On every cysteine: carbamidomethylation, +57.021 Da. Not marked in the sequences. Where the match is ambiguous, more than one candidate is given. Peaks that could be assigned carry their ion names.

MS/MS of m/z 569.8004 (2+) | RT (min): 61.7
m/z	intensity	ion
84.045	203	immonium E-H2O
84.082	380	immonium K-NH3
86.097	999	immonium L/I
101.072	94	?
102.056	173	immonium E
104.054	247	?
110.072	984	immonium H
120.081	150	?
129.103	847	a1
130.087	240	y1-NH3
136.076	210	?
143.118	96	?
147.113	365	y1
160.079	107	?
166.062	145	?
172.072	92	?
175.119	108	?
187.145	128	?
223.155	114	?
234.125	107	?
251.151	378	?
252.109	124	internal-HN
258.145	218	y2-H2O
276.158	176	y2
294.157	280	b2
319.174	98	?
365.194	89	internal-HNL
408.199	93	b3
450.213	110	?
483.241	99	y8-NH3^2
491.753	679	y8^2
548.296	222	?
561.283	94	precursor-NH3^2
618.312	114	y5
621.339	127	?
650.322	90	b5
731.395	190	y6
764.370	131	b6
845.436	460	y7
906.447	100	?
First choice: [+43.0058]-IHNLENVEK (highly likely, 90%)
Monoisotopic mass: 1137.5778 Da
Precursor error: +7.4 ppm
Share of listed intensity explained: 73%
Cleavages seen: 8 of 8
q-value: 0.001
Stretches of unproven order: none

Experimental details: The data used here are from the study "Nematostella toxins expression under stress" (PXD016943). Species: Nematostella vectensis. Recorded for this sample: material: whole polyps (3 females pooled); strain: North Carolina population; treatment: control (20 °C, normal conditions). Digestion of the proteins employed trypsin. Instrument = Q Exactive; fragmentation = HCD.